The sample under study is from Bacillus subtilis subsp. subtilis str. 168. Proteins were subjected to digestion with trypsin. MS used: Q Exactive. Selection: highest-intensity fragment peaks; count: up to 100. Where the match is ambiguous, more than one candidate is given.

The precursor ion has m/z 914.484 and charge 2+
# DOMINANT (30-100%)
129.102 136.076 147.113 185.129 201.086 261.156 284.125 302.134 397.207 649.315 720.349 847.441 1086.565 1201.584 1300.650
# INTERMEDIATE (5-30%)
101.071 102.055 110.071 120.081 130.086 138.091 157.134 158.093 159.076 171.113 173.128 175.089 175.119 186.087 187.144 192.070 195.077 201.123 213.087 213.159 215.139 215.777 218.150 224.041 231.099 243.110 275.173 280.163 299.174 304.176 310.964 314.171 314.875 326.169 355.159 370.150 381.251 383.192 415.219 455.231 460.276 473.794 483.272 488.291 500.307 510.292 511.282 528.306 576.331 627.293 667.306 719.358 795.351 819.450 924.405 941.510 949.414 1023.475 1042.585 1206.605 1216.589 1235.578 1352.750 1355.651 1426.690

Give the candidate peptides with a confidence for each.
{"LAETLVDPETGEILAEK": "98%"}

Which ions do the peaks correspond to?
imm(E) at 102.055, y1-H2O at 129.102, y1-NH3 at 130.086, y1 at 147.113, a2 at 157.134, b2 at 185.129, internal-AET-H2O at 284.125, internal-AET at 302.134, b3 at 314.171, b4-H2O at 397.207, b4 at 415.219, y4 at 460.276, a5 at 500.307, b5-H2O at 510.292, b5 at 528.306, y10 at 1086.565, y11 at 1201.584, y12 at 1300.650